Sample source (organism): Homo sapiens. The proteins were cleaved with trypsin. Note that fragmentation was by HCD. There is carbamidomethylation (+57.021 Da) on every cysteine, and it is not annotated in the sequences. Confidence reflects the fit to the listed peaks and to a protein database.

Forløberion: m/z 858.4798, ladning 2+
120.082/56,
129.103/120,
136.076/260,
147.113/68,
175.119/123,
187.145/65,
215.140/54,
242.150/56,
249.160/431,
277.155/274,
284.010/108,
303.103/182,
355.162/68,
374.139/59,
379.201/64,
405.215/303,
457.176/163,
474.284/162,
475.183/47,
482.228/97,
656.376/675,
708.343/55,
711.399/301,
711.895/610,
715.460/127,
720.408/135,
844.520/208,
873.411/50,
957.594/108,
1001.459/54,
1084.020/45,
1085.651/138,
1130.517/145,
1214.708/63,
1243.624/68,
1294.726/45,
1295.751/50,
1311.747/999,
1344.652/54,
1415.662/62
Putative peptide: YLQPEQIEKIWLR
Conf.: 99%
PTMs: none; Chemical formula: C81H126N20O21; Monoisotopic mass: 1714.9406 Da; Bonds covered: 7 of 12; Protein match: Dual specificity calcium/calmodulin-dependent 3',5'-cyclic nucleotide phosphodiesterase 1C (PDE1C, Q14123); Residues: 18-30; Taxon: Homo sapiens; Residues the ladder does not order: Y1-L2, P4-E5, I7-E8, K9-I10, W11-L12
Fragment ions: 175.119 = y1, 474.284 = y3, 715.460 = y5, 957.594 = y7, 1085.651 = y8, 1311.747 = y10, 656.376 = y10^2, 720.408 = y11^2, 277.155 = b2, 405.215 = b3, 1294.726 = y10-17, 711.399 = y11-18^2, 711.895 = y11-17^2, 249.160 = a2, 242.150 = int. LQ, 355.162 = int. QPE, 136.076 = Y immonium